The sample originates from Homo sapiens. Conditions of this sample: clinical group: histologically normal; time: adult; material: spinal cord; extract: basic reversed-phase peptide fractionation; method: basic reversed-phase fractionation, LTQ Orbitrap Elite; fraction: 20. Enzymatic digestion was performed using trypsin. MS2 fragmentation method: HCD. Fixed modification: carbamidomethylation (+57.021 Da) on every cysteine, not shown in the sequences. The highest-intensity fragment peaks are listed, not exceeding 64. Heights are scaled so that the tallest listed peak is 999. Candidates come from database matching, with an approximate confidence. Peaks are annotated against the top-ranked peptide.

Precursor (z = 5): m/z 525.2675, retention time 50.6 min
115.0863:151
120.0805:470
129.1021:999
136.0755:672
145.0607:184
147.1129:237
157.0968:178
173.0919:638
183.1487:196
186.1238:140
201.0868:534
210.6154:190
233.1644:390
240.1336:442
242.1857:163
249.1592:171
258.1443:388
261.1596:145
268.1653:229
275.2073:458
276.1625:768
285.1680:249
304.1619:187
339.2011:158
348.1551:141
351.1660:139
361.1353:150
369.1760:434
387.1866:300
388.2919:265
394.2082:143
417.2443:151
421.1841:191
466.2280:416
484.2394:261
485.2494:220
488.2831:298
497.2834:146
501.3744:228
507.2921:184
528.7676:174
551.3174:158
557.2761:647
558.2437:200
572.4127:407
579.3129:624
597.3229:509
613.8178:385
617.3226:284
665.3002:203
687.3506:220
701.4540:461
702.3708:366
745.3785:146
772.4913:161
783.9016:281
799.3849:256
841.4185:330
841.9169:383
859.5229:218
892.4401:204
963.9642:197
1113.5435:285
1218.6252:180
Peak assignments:
y(1) 147.1129
y(2) 275.2073
y(3) 388.2919
y(4) 501.3744
y(5) 572.4127
y(6) 701.4540
y(7) 772.4913
y(8) 859.5229
y(11) 1218.6252
y(13) 2+ 702.3708
y(14) 2+ 783.9016
y(15) 2+ 841.4185
y(18) 2+ 963.9642
b(2) 258.1443
b(3) 387.1866
b(4) 484.2394
b(5) 597.3229
b(10) 2+ 528.7676
y(1)-H2O 129.1021
b(2)-H2O 240.1336
b(3)-H2O 369.1760
b(4)-H2O 466.2280
b(5)-H2O 579.3129
internal GS 145.0607
internal VG 157.0968
internal AE-CO 173.0919
internal GK 186.1238
internal AE 201.0868
internal LK 242.1857
internal GSTD 361.1353
imm. Y 136.0755
y(15) 2+ iso1 841.9169
Best match: EKEPIVGSTDYGKDEDSAEALLKK (very strong)
PTMs: none; Precursor error: -2.3 ppm; Bond coverage: 17 of 23; Protein match: Spectrin alpha chain, non-erythrocytic 1 (SPTAN1, Q13813); Protein positions: 908-931; Organism: Homo sapiens; Measured neutral mass: 2621.301 Da; Order taken from the database: E1-K2, G7-T9, G12-K13, D14-D16